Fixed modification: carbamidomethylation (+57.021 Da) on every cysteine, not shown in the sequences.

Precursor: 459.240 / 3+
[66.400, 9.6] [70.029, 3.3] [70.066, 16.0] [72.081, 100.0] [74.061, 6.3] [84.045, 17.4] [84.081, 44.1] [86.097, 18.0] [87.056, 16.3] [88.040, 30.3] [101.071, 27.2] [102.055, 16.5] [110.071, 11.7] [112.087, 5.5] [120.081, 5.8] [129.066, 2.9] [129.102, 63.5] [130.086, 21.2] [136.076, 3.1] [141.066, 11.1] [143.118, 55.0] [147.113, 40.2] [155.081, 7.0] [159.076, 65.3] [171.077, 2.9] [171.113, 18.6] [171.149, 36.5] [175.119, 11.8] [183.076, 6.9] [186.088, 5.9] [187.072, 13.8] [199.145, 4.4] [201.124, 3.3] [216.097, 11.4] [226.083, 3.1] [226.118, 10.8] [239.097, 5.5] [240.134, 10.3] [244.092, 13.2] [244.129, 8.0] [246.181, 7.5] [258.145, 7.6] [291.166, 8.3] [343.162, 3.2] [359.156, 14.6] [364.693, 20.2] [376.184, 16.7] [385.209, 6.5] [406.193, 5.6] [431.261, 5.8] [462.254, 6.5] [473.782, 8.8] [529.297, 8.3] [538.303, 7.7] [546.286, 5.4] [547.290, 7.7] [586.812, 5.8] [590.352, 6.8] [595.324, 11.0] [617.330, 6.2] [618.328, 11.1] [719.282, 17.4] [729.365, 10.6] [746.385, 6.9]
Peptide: DANEVEKKESVK (confidence 0.99)
Formula: C57H98N16O23
Calculated mass: 1374.6991 Da
Source protein: Scinderin (Scin, Q60604)
Observed mass: 1374.698 Da
Fragment assignments: {"Imm-V": 72.081, "a(2)": 159.076, "y(1)-H2O": 129.102, "Imm-K-NH3": 84.081, "y(1)": 147.113, "a(1)": 88.040, "y(1)-NH3": 130.086, "Imm-E-H2O": 84.045, "Imm-E": 102.055, "Imm-N": 87.056, "b(2)": 187.072, "y(10)++": 595.324, "y(8)++": 473.782, "y(9)-H2O++": 529.297, "y(9)++": 538.303, "y(2)": 246.181, "y(5)": 590.352, "y(4)": 462.254, "y(1)++": 74.061, "y(10)-NH3++": 586.812, "internal-NEV": 343.162}

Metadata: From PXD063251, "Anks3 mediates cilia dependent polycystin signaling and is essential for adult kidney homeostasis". The sample comes from Mus musculus. Sample details: strain: Pkd1 flox/flox; Pax8rtTA; TetOCre; material: primary kidney cell culture; extract: anti-Anks3 immunoprecipitate, 75 kDa gel band. Protease: trypsin. Spectra from Q Exactive Plus.